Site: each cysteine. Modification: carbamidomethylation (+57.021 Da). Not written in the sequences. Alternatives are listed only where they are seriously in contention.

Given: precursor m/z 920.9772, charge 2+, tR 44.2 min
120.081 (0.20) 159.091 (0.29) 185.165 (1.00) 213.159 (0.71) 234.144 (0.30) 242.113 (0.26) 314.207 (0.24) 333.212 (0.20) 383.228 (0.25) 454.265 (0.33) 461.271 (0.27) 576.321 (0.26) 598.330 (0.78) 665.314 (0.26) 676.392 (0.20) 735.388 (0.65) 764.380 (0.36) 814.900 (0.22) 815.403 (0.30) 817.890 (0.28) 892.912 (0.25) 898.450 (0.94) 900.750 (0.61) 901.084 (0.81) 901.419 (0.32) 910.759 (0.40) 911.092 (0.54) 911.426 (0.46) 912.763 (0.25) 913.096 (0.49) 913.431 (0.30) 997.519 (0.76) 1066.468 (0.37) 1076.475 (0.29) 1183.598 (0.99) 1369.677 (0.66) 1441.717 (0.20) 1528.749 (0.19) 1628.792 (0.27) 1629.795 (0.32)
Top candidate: VITSAWWVYHHQVSK
Estimated confidence: firm, 99%
PTMs: none
Molecular formula: C88H125N23O21
Theoretical neutral mass: 1839.9420 Da
Bonds covered: 11 of 14
Protein: Ribosome quality control complex subunit NEMF (NEMF, O60524)
Location: 608-622
Measured neutral mass: 1839.940 Da
Peak annotations: 159.091 Imm-W, 185.165 a2, 213.159 b2, 234.144 y2, 314.207 b3, 333.212 y3, 383.228 b4-H2O, 454.265 b5-H2O, 461.271 y4, 598.330 y5, 735.388 y6, 764.380 y12(2+), 814.900 y13(2+), 815.403 y13(2+) 13C, 898.450 y7, 997.519 y8, 1183.598 y9, 1369.677 y10, 1628.792 y13, 1629.795 y13 13C

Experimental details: Source organism: Homo sapiens. Sample details: strain: HEK293; material: cells; method: SILAC labelling; fraction: 13. Proteolysis was carried out with trypsin. Fragment ions were generated by HCD.